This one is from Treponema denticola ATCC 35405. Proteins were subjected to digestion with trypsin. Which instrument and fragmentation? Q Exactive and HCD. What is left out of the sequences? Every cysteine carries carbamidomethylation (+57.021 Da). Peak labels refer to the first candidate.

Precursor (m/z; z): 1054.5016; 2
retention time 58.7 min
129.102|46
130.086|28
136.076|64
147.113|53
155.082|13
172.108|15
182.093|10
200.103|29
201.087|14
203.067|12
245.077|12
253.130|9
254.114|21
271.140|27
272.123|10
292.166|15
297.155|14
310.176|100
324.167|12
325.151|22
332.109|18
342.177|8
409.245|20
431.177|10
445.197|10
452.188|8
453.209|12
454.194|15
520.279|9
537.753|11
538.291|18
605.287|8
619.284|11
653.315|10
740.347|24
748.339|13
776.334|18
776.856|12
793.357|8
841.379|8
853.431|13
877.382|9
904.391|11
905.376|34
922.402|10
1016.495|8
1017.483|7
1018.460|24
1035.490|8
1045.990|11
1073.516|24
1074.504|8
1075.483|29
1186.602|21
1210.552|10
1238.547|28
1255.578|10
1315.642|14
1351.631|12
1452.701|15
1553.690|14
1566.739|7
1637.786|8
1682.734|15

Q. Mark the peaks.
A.
147.113	y1 +K
310.176	y2 +Y
409.245	y3 +V
538.291	y4 +E
653.315	y5 +D
740.347	y6 +S
853.431	y7 +L
1016.495	y8 +Y
1073.516	y9 +G
1186.602	y10 +L
1315.642	y11 +E
1452.701	y12 +H
1566.739	y13 +N
1637.786	y14 +A
200.103	b2 +QA
271.140	b3 +A
342.177	b4 +A
793.357	b8
922.402	b9 +E
1035.490	b10 +L
1255.578	b12 +GY
129.102	y1-H2O
130.086	y1-NH3
292.166	y2-H2O
520.279	y4-H2O
182.093	b2-H2O
253.130	b3-H2O
254.114	b3-NH3
324.167	b4-H2O
325.151	b4-NH3
453.209	b5-H2O
454.194	b5-NH3
776.334	b8-NH3
904.391	b9-H2O
905.376	b9-NH3
1017.483	b10-H2O
1018.460	b10-NH3
1074.504	b11-H2O
1075.483	b11-NH3
537.753	b11-H2O(2+)
1238.547	b12-NH3
619.284	b12-H2O(2+)
1351.631	b13-NH3
1553.690	b15-NH3
776.856	b15-H2O(2+)
1682.734	b16-NH3
841.379	b16-H2O(2+)
172.108	a2
1045.990	precursor-NH3(2+)
201.087	internal-AE
203.067	internal-SD
245.077	internal-DE
272.123	internal-AAE
332.109	internal-SDE
431.177	internal-SDEV
452.188	internal-EANH
136.076	Imm-Y

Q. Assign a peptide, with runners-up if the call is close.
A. QAAAEANHELGYLSDEVYK
Confidence: 99%

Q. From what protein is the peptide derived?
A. Aspartate ammonia-lyase, putative (TDE_1993, Q73L72), residues 52 to 70.

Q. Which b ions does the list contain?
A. b2, b3, b4, b8, b9, b10 and b12.